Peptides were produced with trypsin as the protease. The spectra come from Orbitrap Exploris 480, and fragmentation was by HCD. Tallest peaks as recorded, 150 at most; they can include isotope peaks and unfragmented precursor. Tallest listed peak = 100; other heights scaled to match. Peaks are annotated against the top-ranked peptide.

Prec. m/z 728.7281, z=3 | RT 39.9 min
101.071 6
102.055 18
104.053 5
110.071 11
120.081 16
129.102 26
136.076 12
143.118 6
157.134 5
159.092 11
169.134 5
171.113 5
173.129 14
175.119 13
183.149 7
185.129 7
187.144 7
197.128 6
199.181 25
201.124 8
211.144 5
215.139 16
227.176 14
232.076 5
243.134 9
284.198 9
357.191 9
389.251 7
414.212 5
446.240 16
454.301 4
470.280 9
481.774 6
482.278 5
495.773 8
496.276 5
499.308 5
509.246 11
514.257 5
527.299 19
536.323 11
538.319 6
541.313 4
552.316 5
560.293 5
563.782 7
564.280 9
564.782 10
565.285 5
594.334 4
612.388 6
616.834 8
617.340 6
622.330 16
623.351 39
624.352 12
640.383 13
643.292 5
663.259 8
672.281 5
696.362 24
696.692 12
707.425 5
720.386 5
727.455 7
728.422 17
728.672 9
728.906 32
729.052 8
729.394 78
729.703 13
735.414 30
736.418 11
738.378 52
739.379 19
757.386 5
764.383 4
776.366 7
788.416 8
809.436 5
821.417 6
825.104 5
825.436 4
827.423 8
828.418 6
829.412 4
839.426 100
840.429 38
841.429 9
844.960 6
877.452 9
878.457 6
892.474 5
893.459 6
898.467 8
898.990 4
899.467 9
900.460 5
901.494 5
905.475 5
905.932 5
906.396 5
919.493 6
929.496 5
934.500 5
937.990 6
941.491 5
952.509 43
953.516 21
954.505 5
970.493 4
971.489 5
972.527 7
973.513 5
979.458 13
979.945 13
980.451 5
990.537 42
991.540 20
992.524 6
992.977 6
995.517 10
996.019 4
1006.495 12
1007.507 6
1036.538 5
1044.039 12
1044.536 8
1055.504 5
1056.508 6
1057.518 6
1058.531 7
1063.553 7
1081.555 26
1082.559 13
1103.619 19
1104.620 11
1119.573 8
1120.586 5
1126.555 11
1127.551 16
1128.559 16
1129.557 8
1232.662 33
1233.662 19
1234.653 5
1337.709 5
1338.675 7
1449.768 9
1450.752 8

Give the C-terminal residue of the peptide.
Arginine, i.e. R.

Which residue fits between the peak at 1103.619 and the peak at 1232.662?
The gap equals 129.043 and corresponds to glutamate (E), which has a residue mass of 129.043.

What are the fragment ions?
* 175.119 = y1
* 389.251 = y3
* 536.323 = y4
* 623.351 = y5
* 738.378 = y6
* 839.426 = y7
* 952.509 = y8
* 1081.555 = y9
* 1449.768 = y13
* 227.176 = b2
* 622.330 = b6
* 735.414 = b7
* 919.493 = b9
* 990.537 = b10
* 495.773 = b10++
* 1103.619 = b11
* 552.316 = b11++
* 1232.662 = b12
* 616.834 = b12++
* 898.467 = b17++
* 821.417 = y7-H2O
* 934.500 = y8-H2O
* 970.493 = y18-H2O++
* 901.494 = b9-H2O
* 972.527 = b10-H2O
* 973.513 = b10-NH3
* 199.181 = a2
* 594.334 = a6
* 157.134 = internal AL-CO
* 183.149 = internal LP-CO
* 185.129 = internal AL
* 187.144 = internal IT-CO
* 197.128 = internal IT-H2O
* 211.144 = internal LP
* 215.139 = internal IT
* 243.134 = internal LE
* 102.055 = immonium E
* 110.071 = immonium H
* 120.081 = immonium F
* 496.276 = b10++ 13C
* 617.340 = b12++ 13C
* 624.352 = y5 13C
* 736.418 = b7 13C
* 739.379 = y6 13C
* 840.429 = y7 13C
* 841.429 = y7 13C2
* 953.516 = y8 13C
* 991.540 = b10 13C
* 1082.559 = y9 13C
* 1104.620 = b11 13C
* 1233.662 = b12 13C

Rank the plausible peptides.
ILNSGHLPSALEITDSFTLR
ID confidence: confident

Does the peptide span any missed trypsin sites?
It has none.

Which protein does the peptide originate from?
FAD linked oxidase domain protein (Amuc_1466, B2UL15), residues 236 to 255.